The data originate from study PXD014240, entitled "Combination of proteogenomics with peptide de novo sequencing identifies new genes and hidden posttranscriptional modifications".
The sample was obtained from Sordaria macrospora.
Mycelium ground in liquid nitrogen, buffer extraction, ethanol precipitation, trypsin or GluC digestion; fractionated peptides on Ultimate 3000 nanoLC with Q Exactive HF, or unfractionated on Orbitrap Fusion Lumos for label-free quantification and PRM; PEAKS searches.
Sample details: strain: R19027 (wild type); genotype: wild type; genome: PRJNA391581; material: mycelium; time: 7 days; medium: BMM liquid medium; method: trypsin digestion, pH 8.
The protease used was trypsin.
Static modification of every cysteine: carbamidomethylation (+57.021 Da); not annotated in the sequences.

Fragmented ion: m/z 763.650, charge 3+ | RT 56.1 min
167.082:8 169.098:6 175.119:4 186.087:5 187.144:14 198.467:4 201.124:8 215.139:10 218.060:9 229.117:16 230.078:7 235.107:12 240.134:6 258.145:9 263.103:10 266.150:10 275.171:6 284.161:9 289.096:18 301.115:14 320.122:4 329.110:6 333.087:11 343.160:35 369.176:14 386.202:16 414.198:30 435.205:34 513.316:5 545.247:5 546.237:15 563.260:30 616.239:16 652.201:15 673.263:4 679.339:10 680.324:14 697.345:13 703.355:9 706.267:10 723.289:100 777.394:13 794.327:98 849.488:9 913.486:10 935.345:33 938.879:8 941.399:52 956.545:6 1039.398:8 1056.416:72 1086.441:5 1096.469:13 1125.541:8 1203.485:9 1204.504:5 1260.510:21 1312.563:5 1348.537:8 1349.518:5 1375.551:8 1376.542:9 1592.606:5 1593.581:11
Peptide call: IDNAPSVGCDGFDFACQCQK
Estimated confidence: near certain
Mods: only the fixed ones
Calculated mass: 2287.9296 Da
Share of listed intensity explained: 77%
Backbone bonds with an ion: 14 of 19
Protein match: CFEM domain-containing protein (SMACR_05192, A0A8S8ZNW4)
Precursor neutral mass: 2287.928 Da
Order taken from the database: I1-D2, P5-V7, G8-C9, Q19-K20
Matched peaks: 169.10 internal-AP | 186.09 internal-NA | 201.12 a2 | 218.06 internal-GC | 229.12 b2 | 230.08 internal-DN | 235.11 internal-FD-CO | 258.15 y2-NH3 | 263.10 internal-FD | 266.15 internal-PSV-H2O | 275.17 y2 | 284.16 internal-PSV | 289.10 internal-CQ | 301.12 internal-DNA | 320.12 internal-DGF | 333.09 internal-GCD | 343.16 b3 | 386.20 a4 | 414.20 b4 | 435.21 y3 | 545.25 y4-H2O | 546.24 y4-NH3 | 563.26 y4 | 616.24 internal-PSVGCD | 679.34 b7-H2O | 680.32 b7-NH3 | 697.35 b7 | 706.27 y5-NH3 | 723.29 y5 | 794.33 y6 | 941.40 y7 | 1039.40 y8-NH3 | 1056.42 y8 | 1086.44 b11 | 1203.49 y9 | 1260.51 y10 | 1348.54 b13 | 1375.55 y11 | 1592.61 y13